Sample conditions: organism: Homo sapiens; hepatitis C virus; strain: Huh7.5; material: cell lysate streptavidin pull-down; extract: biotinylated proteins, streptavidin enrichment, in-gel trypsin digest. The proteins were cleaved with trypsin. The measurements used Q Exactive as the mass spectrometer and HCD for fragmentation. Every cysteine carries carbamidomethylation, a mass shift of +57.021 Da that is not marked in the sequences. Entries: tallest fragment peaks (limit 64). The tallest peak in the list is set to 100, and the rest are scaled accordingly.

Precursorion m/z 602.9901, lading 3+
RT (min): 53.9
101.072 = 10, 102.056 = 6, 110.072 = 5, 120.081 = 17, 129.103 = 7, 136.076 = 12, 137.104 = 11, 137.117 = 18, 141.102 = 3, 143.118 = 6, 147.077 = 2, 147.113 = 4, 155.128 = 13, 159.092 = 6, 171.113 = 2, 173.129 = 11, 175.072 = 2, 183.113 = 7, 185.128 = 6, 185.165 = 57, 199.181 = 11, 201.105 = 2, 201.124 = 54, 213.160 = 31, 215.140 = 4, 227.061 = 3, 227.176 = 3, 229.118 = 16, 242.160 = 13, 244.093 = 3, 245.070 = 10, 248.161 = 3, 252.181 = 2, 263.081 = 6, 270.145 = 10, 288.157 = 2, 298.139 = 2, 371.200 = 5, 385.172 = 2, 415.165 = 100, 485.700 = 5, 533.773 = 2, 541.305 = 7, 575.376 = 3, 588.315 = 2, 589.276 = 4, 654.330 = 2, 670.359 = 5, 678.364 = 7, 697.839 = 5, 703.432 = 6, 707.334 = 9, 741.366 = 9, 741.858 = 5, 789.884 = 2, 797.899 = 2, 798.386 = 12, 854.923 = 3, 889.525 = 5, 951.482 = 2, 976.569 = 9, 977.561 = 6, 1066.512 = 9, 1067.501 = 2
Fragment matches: 101.072 imm. Q, 102.056 imm. E, 110.072 imm. H, 137.117 y1-H2O, 155.128 y1, 185.165 a2, 213.160 b2, 242.160 y2, 270.145 int(ISS-H2O), 288.157 int(ISS), 371.200 y3, 541.305 y5, 589.276 y10-NH3++, 654.330 y11++, 678.364 y6, 697.839 y12++, 741.366 y13++, 797.899 y14++, 951.482 y8, 1066.512 y9
Peptide matches:
#1 VLISSLQDCLHGIESK[Label:13C(6)15N(2)] (prob. 99%)
Theoretical neutral mass: 1805.9437 Da
Error: +2.6 ppm
Backbone bonds with an ion: 11 of 15
Observed mass: 1805.948 Da
Residues whose order the peaks leave open: V1-L2, L6-Q7, C9-L10, G12-I13